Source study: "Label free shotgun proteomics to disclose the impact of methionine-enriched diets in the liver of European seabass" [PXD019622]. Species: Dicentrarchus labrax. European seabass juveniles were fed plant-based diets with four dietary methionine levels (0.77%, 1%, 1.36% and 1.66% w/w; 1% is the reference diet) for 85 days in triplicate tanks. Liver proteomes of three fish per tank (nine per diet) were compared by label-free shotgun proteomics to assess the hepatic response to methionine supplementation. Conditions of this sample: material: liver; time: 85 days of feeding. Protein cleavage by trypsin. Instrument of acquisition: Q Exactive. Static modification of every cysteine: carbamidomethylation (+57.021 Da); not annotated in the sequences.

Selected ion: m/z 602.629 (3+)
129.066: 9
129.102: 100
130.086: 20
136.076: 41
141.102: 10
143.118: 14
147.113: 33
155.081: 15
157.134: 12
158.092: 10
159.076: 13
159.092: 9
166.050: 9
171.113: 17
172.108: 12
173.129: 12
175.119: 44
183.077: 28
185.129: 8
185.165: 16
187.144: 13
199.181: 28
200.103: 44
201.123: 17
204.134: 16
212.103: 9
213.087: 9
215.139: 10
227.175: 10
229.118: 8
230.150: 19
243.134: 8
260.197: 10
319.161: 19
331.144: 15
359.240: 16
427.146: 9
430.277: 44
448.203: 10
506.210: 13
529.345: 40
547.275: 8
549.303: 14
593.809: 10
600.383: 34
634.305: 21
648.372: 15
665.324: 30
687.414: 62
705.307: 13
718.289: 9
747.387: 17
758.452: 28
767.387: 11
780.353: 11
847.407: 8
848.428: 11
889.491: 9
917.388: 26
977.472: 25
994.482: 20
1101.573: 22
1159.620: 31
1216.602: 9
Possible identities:
1) AQMMKDPDMASAVAAIR	very high
Chemical formula: C74H128N22O24S3 | Theoretical neutral mass: 1804.8634 Da | Matched intensity: 38% | Bonds covered: 12 of 16 | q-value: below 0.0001 | Neutral mass: 1804.865 Da
Explained peaks: y7 at 687.414; b2 at 200.103; y1 at 175.119; y4 at 430.277; y5 at 529.345; y6 at 600.383; b2-17 at 183.077; y8 at 758.452; b8 at 917.388; y11 at 1101.573; y3 at 359.240; b3 at 331.144; int(MMKD) at 506.210; b6 at 705.307; a2 at 172.108; y1-17 at 158.092; y12 at 1216.602; y9 at 889.491